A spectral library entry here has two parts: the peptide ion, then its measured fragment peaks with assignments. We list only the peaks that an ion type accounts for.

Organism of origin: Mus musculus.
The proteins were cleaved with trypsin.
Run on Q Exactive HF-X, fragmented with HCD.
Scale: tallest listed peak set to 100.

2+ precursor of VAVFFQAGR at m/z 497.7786
> 101.071 15 immonium Q;
> 120.081 100 immonium F;
> 143.118 51 a2+;
> 171.113 85 b2+;
> 175.119 37 y1+;
> 270.182 21 b3+;
> 303.177 13 y3+;
> 431.239 26 y4+;
> 578.305 68 y5+;
> 725.374 91 y6+;
> 824.443 44 y7+;
> 895.481 23 y8+
ID confidence: 99%

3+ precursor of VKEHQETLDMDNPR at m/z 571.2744
> 101.071 8 immonium Q;
> 104.053 11 immonium M;
> 110.071 9 immonium H;
> 175.120 9 y1+;
> 201.124 5 internal-LD-CO;
> 219.080 8 internal-DM-CO;
> 229.118 5 internal-LD;
> 247.074 4 internal-DM;
> 255.146 8 y2-NH3+;
> 267.110 11 internal-EH;
> 272.172 17 y2+;
> 311.670 7 b5++;
> 316.645 6 y5++;
> 376.192 14 b6++;
> 386.214 36 y3+;
> 417.710 21 b7-H2O++;
> 426.715 28 b7++;
> 474.251 8 b8-H2O++;
> 483.255 11 b8++;
> 494.271 6 b4+;
> 501.243 46 y4+;
> 540.770 25 b9++;
> 565.605 6 precursor-NH3+++;
> 600.774 5 y10-H2O++;
> 632.282 54 y5+;
> 678.311 7 y11++;
> 733.815 6 y12-H2O++;
> 742.830 7 y12++;
> 747.309 100 y6+;
> 751.367 6 b6+;
> 806.875 13 y13++;
> 834.413 6 b7-H2O+;
> 852.413 14 b7+;
> 860.395 24 y7+;
> 961.438 14 y8+;
> 1080.525 6 b9+;
> 1090.483 7 y9+
ID confidence: 99%

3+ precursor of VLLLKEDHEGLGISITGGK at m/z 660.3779
> 102.056 24 immonium E;
> 110.072 32 immonium H;
> 129.103 67 y1-H2O+;
> 147.113 23 y1+;
> 185.165 100 a2+;
> 213.160 96 b2+;
> 216.098 25 internal-TGG;
> 261.157 20 y3+;
> 326.244 34 b3+;
> 362.202 27 y4+;
> 539.303 16 b9++;
> 562.323 29 y6+;
> 567.813 21 b10++;
> 589.661 22 y17+++;
> 627.355 24 y18+++;
> 654.373 23 precursor-H2O+++;
> 732.429 48 y8+;
> 770.903 42 y15++;
> 827.446 50 y16++;
> 883.989 86 y17++;
> 902.534 41 y10+
ID confidence: 99%

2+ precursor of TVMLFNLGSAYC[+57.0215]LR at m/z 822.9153
> 104.054 33 immonium M;
> 120.081 47 immonium F;
> 136.076 47 immonium Y;
> 173.129 44 a2+;
> 175.120 69 y1+;
> 201.124 67 b2+;
> 332.163 55 b3+;
> 813.906 55 precursor-H2O++;
> 826.386 100 y7+;
> 939.460 32 y8+;
> 1053.524 57 y9+;
> 1200.586 49 y10+;
> 1313.676 15 y11+
ID confidence: 99%